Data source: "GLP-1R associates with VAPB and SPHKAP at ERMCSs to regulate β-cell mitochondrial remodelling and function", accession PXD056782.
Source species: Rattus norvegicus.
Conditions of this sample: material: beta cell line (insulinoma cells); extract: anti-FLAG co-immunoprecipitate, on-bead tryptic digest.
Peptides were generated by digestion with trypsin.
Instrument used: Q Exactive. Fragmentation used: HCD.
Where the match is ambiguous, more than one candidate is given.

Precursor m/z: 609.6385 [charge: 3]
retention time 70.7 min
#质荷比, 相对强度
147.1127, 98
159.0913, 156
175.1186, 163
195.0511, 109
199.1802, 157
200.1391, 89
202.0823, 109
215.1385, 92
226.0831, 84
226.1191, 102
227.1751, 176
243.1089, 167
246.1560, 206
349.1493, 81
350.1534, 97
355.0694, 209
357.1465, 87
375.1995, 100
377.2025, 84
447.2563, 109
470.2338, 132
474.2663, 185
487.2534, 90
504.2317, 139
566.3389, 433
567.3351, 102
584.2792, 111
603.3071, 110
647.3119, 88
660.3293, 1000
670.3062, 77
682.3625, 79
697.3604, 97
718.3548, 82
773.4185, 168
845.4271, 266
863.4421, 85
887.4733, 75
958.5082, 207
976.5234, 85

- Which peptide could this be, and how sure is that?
  NQNINLENNLGEVEAR
Estimated confidence: firm, 99%

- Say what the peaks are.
  y1 +R (175.12); y2 +A (246.16); y3 +E (375.20); y4 +V (474.27); y5 +E (603.31); y6 +G (660.33); y7 +L (773.42); b2 +NQ (243.11); b3 +N (357.15); b4 +I (470.23); b5 +N (584.28); b6 +L (697.36); b2-NH3 (226.08)

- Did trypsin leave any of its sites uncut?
  None present.

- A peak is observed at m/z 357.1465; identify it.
  The ion b3 gives the peak at m/z 357.1465; it corresponds to the first 3 residues (NQN), charge 1+.